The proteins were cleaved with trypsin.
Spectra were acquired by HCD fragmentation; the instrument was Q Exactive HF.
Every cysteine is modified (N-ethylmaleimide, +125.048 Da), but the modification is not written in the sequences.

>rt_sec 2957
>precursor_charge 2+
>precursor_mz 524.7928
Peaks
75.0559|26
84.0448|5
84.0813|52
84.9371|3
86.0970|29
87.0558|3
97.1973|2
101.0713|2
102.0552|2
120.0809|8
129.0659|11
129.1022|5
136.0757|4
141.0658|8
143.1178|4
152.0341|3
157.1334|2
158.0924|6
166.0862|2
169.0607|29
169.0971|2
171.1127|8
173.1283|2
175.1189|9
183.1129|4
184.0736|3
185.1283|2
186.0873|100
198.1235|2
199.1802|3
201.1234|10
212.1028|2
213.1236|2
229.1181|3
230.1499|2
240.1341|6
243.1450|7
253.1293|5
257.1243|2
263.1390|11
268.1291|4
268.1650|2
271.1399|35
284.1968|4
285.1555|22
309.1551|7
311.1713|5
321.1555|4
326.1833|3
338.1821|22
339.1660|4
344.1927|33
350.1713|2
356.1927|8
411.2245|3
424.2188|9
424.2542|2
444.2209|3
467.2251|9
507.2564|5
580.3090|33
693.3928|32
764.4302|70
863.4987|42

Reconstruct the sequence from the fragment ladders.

The precursor, m/z 524.7928 with charge state 2+, has neutral mass 1047.571 Da.

Start at 19.018 (water plus a proton) and follow the y series from the C-terminus:
y1 175.1189: +156.1011 = R
y2 338.1821: +163.0632 = Y
y3 467.2251: +129.0430 = E
y4 580.3090: +113.0839 = L/I
y5 693.3928: +113.0838 = L/I
y6 764.4302: +71.0374 = A
y7 863.4987: +99.0685 = V
Going from the last y ion to the whole peptide (MH+): 185.08 = a gap that may be A + N, or G + Q (this step gives no order)

b series read N-terminus first; origin at a proton (1.007):
b2 186.0873: +185.0800 = a gap that may be A + N, or G + Q (this step gives no order)
b3 285.1555: +99.0682 = V
b4 356.1927: +71.0372 = A

Partial sequence: (185.0800 Da)VALLEYR. L is written for L/I.

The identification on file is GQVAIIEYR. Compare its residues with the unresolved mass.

GQ weighs 185.080, for the gap of 185.0800.
The whole peptide comes to 1047.571 Da, against 1047.571 measured.

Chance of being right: 0.99
Identified fragments: immonium E-H2O at 84.0448, immonium L/I at 86.0970, immonium Q at 101.0713, immonium E at 102.0552, immonium Y at 136.0757, internal VA-CO at 143.1178, internal AI-CO at 157.1334, a2 at 158.0924, b2-NH3 at 169.0607, internal VA at 171.1127, y1 at 175.1189, internal AI at 185.1283, b2 at 186.0873, b3-NH3 at 268.1291, internal VAI at 284.1968, b3 at 285.1555, y2-NH3 at 321.1555, y2 at 338.1821, b4-NH3 at 339.1660, b4 at 356.1927, y3 at 467.2251, y4 at 580.3090, y5 at 693.3928, y6 at 764.4302, y7 at 863.4987